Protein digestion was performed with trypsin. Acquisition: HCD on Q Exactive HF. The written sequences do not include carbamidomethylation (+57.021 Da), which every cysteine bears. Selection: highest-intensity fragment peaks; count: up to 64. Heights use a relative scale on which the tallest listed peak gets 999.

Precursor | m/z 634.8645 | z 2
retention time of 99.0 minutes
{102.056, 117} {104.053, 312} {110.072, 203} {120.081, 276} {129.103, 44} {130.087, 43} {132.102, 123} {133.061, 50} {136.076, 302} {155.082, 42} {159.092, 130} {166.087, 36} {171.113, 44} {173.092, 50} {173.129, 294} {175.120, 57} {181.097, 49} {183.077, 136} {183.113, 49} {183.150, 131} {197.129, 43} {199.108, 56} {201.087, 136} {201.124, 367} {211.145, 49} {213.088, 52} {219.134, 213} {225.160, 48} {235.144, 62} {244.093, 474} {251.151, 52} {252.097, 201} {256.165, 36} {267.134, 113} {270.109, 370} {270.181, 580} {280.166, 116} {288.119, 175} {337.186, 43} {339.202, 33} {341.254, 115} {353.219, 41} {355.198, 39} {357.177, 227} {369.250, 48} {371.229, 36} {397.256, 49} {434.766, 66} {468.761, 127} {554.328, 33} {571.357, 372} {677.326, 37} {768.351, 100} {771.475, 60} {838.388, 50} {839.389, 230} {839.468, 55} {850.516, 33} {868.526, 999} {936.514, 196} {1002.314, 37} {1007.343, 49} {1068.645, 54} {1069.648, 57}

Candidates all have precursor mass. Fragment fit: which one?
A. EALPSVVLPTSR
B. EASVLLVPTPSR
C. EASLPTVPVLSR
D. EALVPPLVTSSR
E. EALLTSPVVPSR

C fits best. The matched b and y ions number 4 for A, 4 for B, 8 for C, 3 for D and 3 for E.

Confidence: 99%
Fragment ions:
175.120,y1
571.357,y5
771.475,y7
868.526,y8
434.766,y8^2+
1068.645,y10
201.087,b2
288.119,b3
554.328,y5-NH3
850.516,y8-H2O
183.077,b2-H2O
270.109,b3-H2O
102.056,a1
173.092,a2
1069.648,y10 isotope